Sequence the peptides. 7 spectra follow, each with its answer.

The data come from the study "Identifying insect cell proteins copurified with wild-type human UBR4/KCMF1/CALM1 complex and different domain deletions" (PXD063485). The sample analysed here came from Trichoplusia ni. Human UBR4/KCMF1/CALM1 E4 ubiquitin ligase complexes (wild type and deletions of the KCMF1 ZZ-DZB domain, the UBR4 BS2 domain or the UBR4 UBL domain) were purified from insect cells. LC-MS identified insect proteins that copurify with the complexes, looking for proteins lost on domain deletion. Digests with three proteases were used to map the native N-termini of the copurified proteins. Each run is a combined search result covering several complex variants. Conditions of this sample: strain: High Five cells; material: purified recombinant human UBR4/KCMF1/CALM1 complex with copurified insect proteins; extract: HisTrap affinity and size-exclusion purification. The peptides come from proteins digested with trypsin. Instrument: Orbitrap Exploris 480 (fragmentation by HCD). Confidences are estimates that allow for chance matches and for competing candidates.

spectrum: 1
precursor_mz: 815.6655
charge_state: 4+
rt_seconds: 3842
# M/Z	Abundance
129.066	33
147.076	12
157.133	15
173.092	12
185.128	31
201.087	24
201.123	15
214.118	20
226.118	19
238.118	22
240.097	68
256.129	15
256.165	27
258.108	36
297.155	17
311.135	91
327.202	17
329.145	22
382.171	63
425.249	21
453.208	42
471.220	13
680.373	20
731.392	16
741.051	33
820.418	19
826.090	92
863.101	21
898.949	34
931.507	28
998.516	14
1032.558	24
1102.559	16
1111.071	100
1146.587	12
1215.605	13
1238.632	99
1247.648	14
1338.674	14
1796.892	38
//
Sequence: EQAAALAEPSAPQAKPTSYTSQTSLNQWRK
Match probability: 0.90
Taxon: Trichoplusia ni
Neutral mass: 3258.633 Da
Fragment matches: y5 (731.392), y7 (931.507), y8 (1032.558), y10 (1247.648), y15 (1796.892), y15++ (898.949), y17++ (998.516), y19++ (1111.071), y19+++ (741.051), y20++ (1146.587), y22++ (1238.632), y22+++ (826.090), y24++ (1338.674), b2 (258.108), b3 (329.145), b5 (471.220), y19-NH3++ (1102.559), b2-H2O (240.097), b3-H2O (311.135), b4-H2O (382.171), b5-H2O (453.208), int. AL-CO (157.133), int. AE-CO (173.092), int. AL (185.128), int. AE (201.087), int. SL (201.123), int. AAA (214.118), int. PQ (226.118), int. PSA-H2O (238.118), int. PSA (256.129), int. AAL (256.165), int. APQ (297.155), int. KPT (327.202), int. PQAK (425.249)

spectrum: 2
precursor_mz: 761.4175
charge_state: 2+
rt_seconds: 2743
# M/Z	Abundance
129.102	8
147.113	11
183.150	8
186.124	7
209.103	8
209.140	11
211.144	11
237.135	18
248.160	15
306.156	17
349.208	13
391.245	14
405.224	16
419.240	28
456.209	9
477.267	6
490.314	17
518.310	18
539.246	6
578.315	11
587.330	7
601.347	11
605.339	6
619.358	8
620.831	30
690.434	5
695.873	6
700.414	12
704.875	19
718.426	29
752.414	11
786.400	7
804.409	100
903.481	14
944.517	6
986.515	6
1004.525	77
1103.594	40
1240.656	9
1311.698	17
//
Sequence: LPAHVTVPETQTTK
Match probability: 0.99
Taxon: Trichoplusia ni
Neutral mass: 1520.820 Da
Fragment matches: y1 (147.113), y2 (248.160), y3 (349.208), y4 (477.267), y5 (578.315), y7 (804.409), y8 (903.481), y9 (1004.525), y10 (1103.594), y11 (1240.656), y11++ (620.831), y12 (1311.698), y13++ (704.875), b2 (211.144), b4 (419.240), b5 (518.310), b6 (619.358), b7 (718.426), b9 (944.517), y1-H2O (129.102), y7-H2O (786.400), y9-H2O (986.515), y13-H2O++ (695.873), b6-H2O (601.347), b7-H2O (700.414), a2 (183.150), a4 (391.245), a5 (490.314), a7 (690.434), prec-H2O++ (752.414), int. AH (209.103), int. HV-CO (209.140), int. HV (237.135), int. PAH (306.156), int. PAHV (405.224), int. PETQ (456.209), int. PAHVTV (605.339)

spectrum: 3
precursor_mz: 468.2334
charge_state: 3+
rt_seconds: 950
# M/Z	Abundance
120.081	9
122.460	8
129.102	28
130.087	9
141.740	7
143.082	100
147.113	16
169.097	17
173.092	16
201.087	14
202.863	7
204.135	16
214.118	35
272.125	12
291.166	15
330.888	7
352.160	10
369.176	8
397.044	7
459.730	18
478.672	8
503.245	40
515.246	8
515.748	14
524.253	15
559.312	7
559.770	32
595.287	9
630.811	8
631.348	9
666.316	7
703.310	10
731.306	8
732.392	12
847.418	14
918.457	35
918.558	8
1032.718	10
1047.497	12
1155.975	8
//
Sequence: AAAAAEADTKPDGSK
Match probability: 0.99
Neutral mass: 1401.678 Da
Fragment matches: y1 (147.113), y3 (291.166), y5 (503.245), y6 (631.348), y7 (732.392), y8 (847.418), y9 (918.457), y9++ (459.730), y10 (1047.497), y10++ (524.253), y11++ (559.770), y12++ (595.287), y13++ (630.811), b2 (143.082), b3 (214.118), y1-H2O (129.102), y1-NH3 (130.087), y10-H2O++ (515.246), int. AE-CO (173.092), int. AE (201.087), int. AAE (272.125)

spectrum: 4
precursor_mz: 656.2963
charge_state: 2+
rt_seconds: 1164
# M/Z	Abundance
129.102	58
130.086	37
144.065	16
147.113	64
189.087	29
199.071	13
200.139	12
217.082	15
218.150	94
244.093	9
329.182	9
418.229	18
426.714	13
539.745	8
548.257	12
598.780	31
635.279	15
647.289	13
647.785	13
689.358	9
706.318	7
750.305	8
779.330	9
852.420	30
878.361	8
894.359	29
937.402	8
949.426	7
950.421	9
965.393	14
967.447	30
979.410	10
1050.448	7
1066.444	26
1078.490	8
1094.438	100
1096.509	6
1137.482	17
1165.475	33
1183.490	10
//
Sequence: DTQDYRDAEAK
Match probability: 0.99
Taxon: Trichoplusia ni
Neutral mass: 1310.578 Da
Fragment matches: y1 (147.113), y2 (218.150), y4 (418.229), y6 (689.358), y7 (852.420), y7++ (426.714), y8 (967.447), y9++ (548.257), y10++ (598.780), b2 (217.082), b6 (779.330), b7 (894.359), b8 (965.393), b9 (1094.438), b10 (1165.475), y1-H2O (129.102), y1-NH3 (130.086), y2-H2O (200.139), y3-H2O (329.182), y8-NH3 (950.421), y9-NH3++ (539.745), b2-H2O (199.071), a2 (189.087), a8 (937.402), a9 (1066.444), a10 (1137.482), prec-H2O++ (647.289), prec-NH3++ (647.785), int. QD (244.093)

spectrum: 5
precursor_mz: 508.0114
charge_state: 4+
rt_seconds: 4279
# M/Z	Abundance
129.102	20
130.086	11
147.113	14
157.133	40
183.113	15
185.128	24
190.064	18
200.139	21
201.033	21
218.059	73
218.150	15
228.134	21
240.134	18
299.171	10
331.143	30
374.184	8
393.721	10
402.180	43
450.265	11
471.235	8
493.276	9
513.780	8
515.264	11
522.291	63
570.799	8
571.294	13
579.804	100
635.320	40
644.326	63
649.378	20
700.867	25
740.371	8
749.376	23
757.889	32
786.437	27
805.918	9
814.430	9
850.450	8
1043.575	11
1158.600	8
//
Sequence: GC(cam)IAINLEDGSLHRFQAK
Match probability: 0.99
Neutral mass: 2028.016 Da
Fragment matches: y1 (147.113), y2 (218.150), y4 (493.276), y5 (649.378), y6 (786.437), y6++ (393.721), y7++ (450.265), y9 (1043.575), y9++ (522.291), y10 (1158.600), y10++ (579.804), y11++ (644.326), y12++ (700.867), y13++ (757.889), y14++ (814.430), b2 (218.059), b3 (331.143), b4 (402.180), b5 (515.264), y1-H2O (129.102), y1-NH3 (130.086), y2-H2O (200.139), y9-NH3++ (513.780), y10-H2O++ (570.799), y10-NH3++ (571.294), y11-H2O++ (635.320), y13-NH3++ (749.376), y14-NH3++ (805.918), a2 (190.064), a4 (374.184), int. IA-CO (157.133), int. IA (185.128), int. IN (228.134), int. AIN (299.171)

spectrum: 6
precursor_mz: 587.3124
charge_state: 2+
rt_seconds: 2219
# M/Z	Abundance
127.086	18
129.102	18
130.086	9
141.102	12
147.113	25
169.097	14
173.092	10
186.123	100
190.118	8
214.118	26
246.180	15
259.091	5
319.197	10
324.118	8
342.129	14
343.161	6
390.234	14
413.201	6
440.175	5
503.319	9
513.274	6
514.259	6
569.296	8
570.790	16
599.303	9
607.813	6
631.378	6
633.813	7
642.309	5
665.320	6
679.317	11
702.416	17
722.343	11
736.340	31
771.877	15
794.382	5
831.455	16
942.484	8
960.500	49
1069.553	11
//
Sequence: NVEEAQLAATK
Match probability: 0.90
Neutral mass: 1172.610 Da
Fragment matches: y1 (147.113), y3 (319.197), y4 (390.234), y5 (503.319), y6 (631.378), y7 (702.416), y8 (831.455), y9 (960.500), b2 (214.118), b3 (343.161), y1-H2O (129.102), y1-NH3 (130.086), y9-H2O (942.484), a2 (186.123), int. AT (173.092), int. EE (259.091)

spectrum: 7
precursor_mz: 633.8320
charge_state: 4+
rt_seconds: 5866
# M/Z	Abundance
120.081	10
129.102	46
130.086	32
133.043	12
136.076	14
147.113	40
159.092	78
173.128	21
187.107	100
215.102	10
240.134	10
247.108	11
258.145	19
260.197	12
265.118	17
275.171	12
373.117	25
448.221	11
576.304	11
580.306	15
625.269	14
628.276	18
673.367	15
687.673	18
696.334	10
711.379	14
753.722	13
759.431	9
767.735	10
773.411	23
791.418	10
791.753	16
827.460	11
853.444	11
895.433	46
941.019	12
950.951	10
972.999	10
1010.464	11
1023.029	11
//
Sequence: DVWNHNLHEEFQIIRQVVQK
Match probability: 0.90
Taxon: Trichoplusia ni
Neutral mass: 2531.299 Da
Fragment matches: y1 (147.113), y2 (275.171), y13++ (827.460), y15++ (941.019), y16+++ (673.367), y17+++ (711.379), y18+++ (773.411), y18++++ (580.306), b2 (215.102), y1-H2O (129.102), y1-NH3 (130.086), y2-NH3 (258.145), a2 (187.107), imm(F) (120.081), imm(W) (159.092)